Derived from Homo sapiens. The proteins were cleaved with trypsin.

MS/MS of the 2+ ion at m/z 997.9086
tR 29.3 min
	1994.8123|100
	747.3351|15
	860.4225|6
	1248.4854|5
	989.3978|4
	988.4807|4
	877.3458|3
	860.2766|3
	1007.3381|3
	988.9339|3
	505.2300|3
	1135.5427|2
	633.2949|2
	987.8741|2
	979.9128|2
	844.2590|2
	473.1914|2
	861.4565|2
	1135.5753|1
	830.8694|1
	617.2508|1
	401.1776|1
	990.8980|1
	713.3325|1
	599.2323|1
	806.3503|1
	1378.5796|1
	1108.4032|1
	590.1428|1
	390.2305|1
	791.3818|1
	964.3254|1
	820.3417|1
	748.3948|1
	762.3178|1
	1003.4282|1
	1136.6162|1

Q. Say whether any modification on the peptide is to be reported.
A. Yes, this peptide carries phosphorylation on Y7.

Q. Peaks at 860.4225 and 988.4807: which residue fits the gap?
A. Observed difference: 128.0582. Matching residue: glutamine (Q). Residue mass: 128.0586.

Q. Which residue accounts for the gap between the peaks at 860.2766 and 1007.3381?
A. Observed 147.0615, residue mass 147.0684, matched to phenylalanine (F).

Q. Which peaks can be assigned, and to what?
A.
505.2300 → y5+
633.2949 → y6+ +Q
747.3351 → y7+ +N
860.4225 → y8+ +I
988.4807 → y9+ +Q
1135.5427 → y10+ +F
1378.5796 → y11+ +Y(+79.97)
473.1914 → b4+
617.2508 → b6+ +GS
860.2766 → b7+ +Y(+79.97)
1007.3381 → b8+ +F
1248.4854 → b10+ +QI
599.2323 → b6-H2O+
989.3978 → precursor-NH3++
1994.8123 → precursor+

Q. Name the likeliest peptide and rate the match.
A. IEDDGSY(+79.97)FQINQDGGTR (confident)

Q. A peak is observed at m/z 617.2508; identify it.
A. Peak m/z 617.2508 -> b6+: the first 6 residues (IEDDGS), charge 1+.

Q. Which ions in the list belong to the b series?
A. b4, b6, b7, b8 and b10.

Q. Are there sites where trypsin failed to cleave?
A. Zero missed sites.